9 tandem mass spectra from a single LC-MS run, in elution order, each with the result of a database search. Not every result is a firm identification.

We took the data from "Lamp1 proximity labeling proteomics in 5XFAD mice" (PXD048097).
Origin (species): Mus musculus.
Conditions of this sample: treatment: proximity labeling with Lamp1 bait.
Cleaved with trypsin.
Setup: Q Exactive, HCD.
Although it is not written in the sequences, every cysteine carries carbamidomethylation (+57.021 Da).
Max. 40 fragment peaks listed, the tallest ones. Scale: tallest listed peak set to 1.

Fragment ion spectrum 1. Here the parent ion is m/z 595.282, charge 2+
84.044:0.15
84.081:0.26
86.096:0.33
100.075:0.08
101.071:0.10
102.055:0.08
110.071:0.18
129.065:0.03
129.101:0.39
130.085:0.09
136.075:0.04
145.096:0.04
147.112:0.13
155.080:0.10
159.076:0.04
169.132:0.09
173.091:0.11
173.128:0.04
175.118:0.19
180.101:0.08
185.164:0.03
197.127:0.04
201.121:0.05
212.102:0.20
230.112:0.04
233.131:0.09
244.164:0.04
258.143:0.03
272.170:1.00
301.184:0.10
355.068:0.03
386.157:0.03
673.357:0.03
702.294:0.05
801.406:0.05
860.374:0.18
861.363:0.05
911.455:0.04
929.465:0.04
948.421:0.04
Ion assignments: nothing assigned
Putative IDs: no peptide assigned

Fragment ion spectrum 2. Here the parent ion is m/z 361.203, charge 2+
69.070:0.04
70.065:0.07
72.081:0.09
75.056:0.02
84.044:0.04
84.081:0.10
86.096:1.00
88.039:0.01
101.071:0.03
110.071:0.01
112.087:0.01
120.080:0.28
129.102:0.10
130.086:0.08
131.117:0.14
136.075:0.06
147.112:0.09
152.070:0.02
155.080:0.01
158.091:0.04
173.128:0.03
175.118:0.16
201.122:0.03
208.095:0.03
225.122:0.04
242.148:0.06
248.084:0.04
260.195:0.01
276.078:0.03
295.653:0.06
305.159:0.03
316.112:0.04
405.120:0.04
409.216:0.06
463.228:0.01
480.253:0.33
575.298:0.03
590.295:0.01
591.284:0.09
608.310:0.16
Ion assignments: nothing assigned
Putative IDs: unidentified

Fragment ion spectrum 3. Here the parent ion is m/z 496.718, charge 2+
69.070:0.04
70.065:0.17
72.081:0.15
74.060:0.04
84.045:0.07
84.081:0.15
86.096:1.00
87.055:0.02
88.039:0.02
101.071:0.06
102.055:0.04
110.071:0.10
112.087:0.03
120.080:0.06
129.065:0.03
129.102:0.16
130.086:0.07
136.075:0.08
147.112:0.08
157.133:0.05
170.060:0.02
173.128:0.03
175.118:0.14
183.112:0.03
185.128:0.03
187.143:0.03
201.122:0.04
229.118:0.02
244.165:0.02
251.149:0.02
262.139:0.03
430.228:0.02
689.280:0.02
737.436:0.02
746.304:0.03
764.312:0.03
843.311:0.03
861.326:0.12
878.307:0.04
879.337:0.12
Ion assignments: nothing assigned
Putative IDs: unidentified

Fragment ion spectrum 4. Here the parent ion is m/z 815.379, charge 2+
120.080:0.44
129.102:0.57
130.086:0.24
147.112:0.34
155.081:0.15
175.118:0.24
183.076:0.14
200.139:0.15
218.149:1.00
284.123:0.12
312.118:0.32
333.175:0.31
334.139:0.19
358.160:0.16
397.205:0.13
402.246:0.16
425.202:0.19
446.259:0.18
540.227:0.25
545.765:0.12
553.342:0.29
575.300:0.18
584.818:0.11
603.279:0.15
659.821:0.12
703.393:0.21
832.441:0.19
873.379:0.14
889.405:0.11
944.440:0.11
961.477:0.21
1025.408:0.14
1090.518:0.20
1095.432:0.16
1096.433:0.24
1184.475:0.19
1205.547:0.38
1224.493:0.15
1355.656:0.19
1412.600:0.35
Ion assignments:
mz,ion
147.112,y1 +K
218.149,y2 +A
333.175,y3 +D
446.259,y4 +I
575.300,y5 +E
703.393,y6 +K
832.441,y7 +E
961.477,y8 +E
1090.518,y9 +E
545.765,y9^2+
1205.547,y10 +D
603.279,y10^2+
659.821,y11^2+ +L
183.076,b2 +[-17.0265]-QA
312.118,b3 +E
425.202,b4 +L
540.227,b5 +D
1412.600,b12
129.102,y1-H2O
130.086,y1-NH3
200.139,y2-H2O
155.081,a2
284.123,a3
397.205,a4
358.160,int. ELD
Putative IDs:
1) [-17.0265]-QAELDEEEKEIDAK (0.99)
Modified residues: cyclisation to pyroglutamate on the N-terminus
Theoretical neutral mass: 1628.7417 Da
Matched intensity: 69%

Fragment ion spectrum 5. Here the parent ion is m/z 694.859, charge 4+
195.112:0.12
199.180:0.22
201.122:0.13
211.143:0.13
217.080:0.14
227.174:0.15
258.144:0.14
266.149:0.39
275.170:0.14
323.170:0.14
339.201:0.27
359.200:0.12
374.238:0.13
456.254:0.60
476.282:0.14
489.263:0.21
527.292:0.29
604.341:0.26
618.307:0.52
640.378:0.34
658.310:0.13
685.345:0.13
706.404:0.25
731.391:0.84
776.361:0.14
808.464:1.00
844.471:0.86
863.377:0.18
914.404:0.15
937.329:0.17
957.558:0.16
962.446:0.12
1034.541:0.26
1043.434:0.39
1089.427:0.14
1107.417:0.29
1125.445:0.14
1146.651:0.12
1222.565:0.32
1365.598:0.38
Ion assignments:
mz,ion
359.200,y3 +PSR
456.254,y4 +P
527.292,y5 +A
640.378,y6 +L
808.464,y8 +PA
1146.651,y11 +PLQ
706.404,y14^2+ +PPA
1043.434,b10
1365.598,b13 +PPQ
266.149,int. APP
323.170,int. PPQ
339.201,int. PLQ
476.282,int. PPAPL
604.341,int. PPAPLQ
Putative IDs:
1) YSEATEHPGAPPQPPAPLQPALAPPSR (0.90)
Modified residues: none
Theoretical neutral mass: 2775.3980 Da
Matched intensity: 44%
Protein's organism: Mus musculus

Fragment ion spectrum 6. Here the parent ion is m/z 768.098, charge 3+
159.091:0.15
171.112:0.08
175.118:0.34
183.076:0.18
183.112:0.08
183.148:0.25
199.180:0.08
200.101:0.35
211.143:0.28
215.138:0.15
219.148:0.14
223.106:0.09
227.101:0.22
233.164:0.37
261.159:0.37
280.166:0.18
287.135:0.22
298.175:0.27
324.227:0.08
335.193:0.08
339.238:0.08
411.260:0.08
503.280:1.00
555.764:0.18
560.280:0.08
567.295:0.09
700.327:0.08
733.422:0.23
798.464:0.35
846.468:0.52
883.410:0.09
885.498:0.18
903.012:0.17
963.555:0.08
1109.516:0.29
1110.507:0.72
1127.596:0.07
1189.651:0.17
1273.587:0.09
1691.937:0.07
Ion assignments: nothing assigned
Putative IDs: no confident match

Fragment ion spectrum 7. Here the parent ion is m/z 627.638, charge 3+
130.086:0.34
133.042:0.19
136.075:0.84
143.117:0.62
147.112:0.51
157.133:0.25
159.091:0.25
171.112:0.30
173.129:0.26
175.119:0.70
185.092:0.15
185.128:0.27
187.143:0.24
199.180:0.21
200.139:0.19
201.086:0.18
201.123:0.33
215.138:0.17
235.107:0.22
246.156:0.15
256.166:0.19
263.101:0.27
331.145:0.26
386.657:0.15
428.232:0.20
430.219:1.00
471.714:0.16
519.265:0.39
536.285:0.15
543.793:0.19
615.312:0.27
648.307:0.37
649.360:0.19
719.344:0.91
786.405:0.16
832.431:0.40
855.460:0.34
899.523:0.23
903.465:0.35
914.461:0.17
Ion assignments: nothing assigned
Putative IDs: not identified

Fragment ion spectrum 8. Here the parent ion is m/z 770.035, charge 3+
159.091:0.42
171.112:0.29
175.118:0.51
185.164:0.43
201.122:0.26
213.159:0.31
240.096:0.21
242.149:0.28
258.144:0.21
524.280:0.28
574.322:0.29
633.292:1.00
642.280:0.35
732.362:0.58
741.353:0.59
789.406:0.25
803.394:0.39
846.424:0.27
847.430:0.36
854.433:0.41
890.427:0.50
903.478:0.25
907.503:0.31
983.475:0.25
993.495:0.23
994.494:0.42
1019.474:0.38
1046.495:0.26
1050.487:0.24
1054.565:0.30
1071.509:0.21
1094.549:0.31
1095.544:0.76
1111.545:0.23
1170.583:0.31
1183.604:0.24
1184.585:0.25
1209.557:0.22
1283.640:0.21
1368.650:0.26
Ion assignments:
mz,ion
574.322,y5
789.406,y7 +SQ
1050.487,y9 +NM[+15.9949]
642.280,b5
741.353,b6 +V
854.433,b7 +L
983.475,b8 +E
1111.545,b9 +Q
258.144,y2-NH3
Putative IDs:
1) EIHDFVLEQFNM[+15.9949]SQGELQK (0.90)
Modified residues: oxidation on M12
Theoretical neutral mass: 2307.0841 Da
Matched intensity: 20%
Protein's organism: Mus musculus

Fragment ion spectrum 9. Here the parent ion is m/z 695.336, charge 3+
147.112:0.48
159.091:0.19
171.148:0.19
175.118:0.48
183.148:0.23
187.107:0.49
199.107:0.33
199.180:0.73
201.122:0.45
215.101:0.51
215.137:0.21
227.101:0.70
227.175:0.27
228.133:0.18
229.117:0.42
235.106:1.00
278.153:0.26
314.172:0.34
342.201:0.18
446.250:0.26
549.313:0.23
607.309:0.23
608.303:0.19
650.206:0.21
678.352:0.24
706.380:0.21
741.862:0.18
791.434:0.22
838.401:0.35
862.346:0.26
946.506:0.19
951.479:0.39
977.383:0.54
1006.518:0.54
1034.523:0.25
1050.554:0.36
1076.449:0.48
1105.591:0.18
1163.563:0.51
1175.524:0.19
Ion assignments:
mz,ion
147.112,y1 +K
278.153,y2 +M
607.309,y5 +ESI
706.380,y6 +V
446.250,y8^2+ +GK
1006.518,y9 +D
1105.591,y10 +V
741.862,y13^2+ +TM[+15.9949]E
235.106,a2
Putative IDs:
1) DFPELTM[+15.9949]EVDGKVESIMK (0.90)
Modified residues: oxidation on M7
Theoretical neutral mass: 2082.9853 Da
Matched intensity: 24%
Protein's organism: Mus musculus